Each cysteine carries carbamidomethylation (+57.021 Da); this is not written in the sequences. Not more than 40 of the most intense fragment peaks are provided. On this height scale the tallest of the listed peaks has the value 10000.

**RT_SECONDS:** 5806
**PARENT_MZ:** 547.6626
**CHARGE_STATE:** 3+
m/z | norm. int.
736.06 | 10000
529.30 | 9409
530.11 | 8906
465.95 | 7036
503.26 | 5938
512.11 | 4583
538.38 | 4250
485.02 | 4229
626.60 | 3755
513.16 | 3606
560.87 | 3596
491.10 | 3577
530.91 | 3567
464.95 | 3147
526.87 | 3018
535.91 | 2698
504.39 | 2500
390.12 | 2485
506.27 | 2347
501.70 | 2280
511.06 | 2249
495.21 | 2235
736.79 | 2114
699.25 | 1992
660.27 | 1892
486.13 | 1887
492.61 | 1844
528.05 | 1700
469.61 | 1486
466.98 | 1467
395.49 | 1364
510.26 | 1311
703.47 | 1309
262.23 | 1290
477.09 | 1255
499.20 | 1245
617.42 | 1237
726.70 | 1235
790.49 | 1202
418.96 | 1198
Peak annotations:
262.23: y2+ +SR
390.12: y3+ +Q
503.26: y4+ +L
703.47: y6+ +SL
790.49: y7+ +S
736.06: y13++
626.60: b12++
560.87: b11-H2O++
617.42: b12-H2O++
504.39: y4+ iso1
Putative IDs: {"VAPLPFLLSSLLQSR": "highly likely"}
Modified residues: none
Elemental formula: C77H129N19O20
Share of listed intensity explained: 27%
Backbone bonds with an ion: 6 of 14
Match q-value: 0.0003
Stretches of unproven order: V1-A2, P3-L8, S10-L11, S14-R15

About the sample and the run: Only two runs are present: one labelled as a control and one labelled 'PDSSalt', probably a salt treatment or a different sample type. Protease used: trypsin. Acquired with CID fragmentation. The fragment scans are low resolution (about ±0.5 m/z).